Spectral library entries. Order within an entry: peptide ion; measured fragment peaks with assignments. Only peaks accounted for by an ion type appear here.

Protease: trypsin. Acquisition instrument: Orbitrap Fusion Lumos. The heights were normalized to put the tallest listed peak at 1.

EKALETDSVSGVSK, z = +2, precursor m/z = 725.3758
```text
129.102(1.000) y1-H2O
130.086(0.183) y1-NH3
147.113(0.185) y1
234.147(0.455) y2
240.135(0.876) b2-H2O
258.145(0.438) b2
329.180(0.453) b3
477.266(0.299) y5
663.365(0.367) y7
716.376(0.251) parent-H2O++
778.395(0.377) y8
879.436(0.627) y9
1008.482(0.693) y10
1121.568(0.687) y11
1192.601(0.599) y12
```
Certainty: confident

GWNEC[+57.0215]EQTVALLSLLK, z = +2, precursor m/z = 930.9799
```text
129.102(0.177) y1-H2O
133.043(0.183) imm. C(cam)
147.112(0.292) y1
159.091(0.286) imm. W
201.123(0.151) TV internal
216.114(0.779) a2
244.111(1.000) b2
260.195(0.373) y2
272.071(0.146) EC[+57.0215]-H2O internal
272.160(0.134) TVA internal
290.080(0.173) EC[+57.0215] internal
358.151(0.319) b3
373.282(0.278) y3
385.243(0.129) TVAL internal
404.124(0.170) NEC[+57.0215] internal
418.138(0.201) C[+57.0215]EQ internal
430.176(0.138) WNE internal
460.313(0.818) y4
470.169(0.143) b4-NH3
487.194(0.231) b4
573.396(0.629) y5
686.482(0.490) y6
757.516(0.985) y7
856.584(0.521) y8
957.636(0.732) y9
1068.673(0.169) y10-NH3
1085.699(0.422) y10
1214.738(0.473) y11
1374.763(0.278) y12
```
Certainty: confident

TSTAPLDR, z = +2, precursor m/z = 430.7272
```text
145.097(0.047) TA-CO internal
155.081(0.038) TA-H2O internal
161.092(0.198) a2
171.076(0.083) b2-H2O
173.092(0.030) TA internal
175.119(0.195) y1
189.087(0.108) b2
272.122(0.118) b3-H2O
290.145(0.036) y2
326.170(0.032) PLD internal
343.158(0.021) b4-H2O
403.229(0.070) y3
483.255(0.089) y4-NH3
500.282(1.000) y4
654.356(0.057) y6-H2O
672.366(0.423) y6
759.395(0.095) y7
```
Certainty: confident

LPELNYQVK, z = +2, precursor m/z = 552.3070
```text
129.102(0.078) y1-H2O
130.086(0.036) y1-NH3
136.075(0.019) imm. Y
147.113(0.079) y1
183.149(0.068) a2
199.107(0.106) PE-CO internal
211.144(0.047) b2
227.102(0.171) PE internal
246.181(0.042) y2
340.186(0.077) b3
357.215(0.015) y3-NH3
374.240(0.033) y3
406.171(0.032) NYQ internal
454.228(0.025) PELN internal
505.240(0.020) NYQV internal
537.303(0.061) y4
617.293(0.025) PELNY internal
634.316(0.030) y5-NH3
651.345(0.131) y5
745.348(0.037) PELNYQ internal
764.428(0.329) y6
875.462(0.046) y7-H2O
893.471(0.363) y7
990.523(1.000) y8
1103.613(0.052) parent
```
Certainty: confident

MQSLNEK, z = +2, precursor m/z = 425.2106
```text
101.071(0.039) imm. Q
104.053(1.000) imm. M
129.102(0.137) y1-H2O
130.086(0.069) y1-NH3
147.113(0.136) y1
173.128(0.083) SL-CO internal
201.123(0.068) SL internal
216.098(0.070) QS internal
226.082(0.054) NE-H2O internal
228.134(0.049) LN internal
243.079(0.156) b2-NH3
244.093(0.144) NE internal
258.144(0.187) y2-H2O
260.105(0.156) b2
276.155(0.190) y2
315.165(0.090) SLN internal
373.171(0.187) y3-NH3
390.197(0.417) y3
503.282(0.160) y4
572.300(0.041) y5-H2O
573.286(0.044) y5-NH3
590.313(0.856) y5
700.361(0.267) y6-H2O
701.346(0.524) y6-NH3
718.372(0.226) y6
```
Certainty: confident